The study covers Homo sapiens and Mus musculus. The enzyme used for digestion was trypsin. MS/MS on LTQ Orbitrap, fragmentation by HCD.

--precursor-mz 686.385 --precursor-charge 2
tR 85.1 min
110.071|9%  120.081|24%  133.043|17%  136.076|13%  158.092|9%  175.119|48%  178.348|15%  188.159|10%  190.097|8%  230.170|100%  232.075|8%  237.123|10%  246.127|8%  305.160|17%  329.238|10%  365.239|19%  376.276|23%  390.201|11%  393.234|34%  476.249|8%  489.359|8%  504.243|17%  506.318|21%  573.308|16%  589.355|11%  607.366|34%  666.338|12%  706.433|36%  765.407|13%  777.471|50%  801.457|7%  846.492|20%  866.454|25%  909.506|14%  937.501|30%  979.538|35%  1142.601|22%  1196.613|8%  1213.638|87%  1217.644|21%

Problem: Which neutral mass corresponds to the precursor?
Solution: Evaluating 2 × (m/z − 1.00728) gives 1370.755 Da.

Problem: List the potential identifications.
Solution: (tmt)-YLTVAC(cam)IFR
Probability correct: 99%

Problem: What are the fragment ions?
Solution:
120.081 → F immonium
133.043 → C(cam) immonium
136.076 → Y immonium
158.092 → y1-NH3
175.119 → y1
230.170 → cleaved tag
232.075 → internal AC(cam)
305.160 → y2-NH3
365.239 → a1
393.234 → b1
506.318 → b2
589.355 → b3-H2O
607.366 → b3
666.338 → y5
706.433 → b4
765.407 → y6
777.471 → b5
866.454 → y7
909.506 → a6
937.501 → b6
979.538 → y8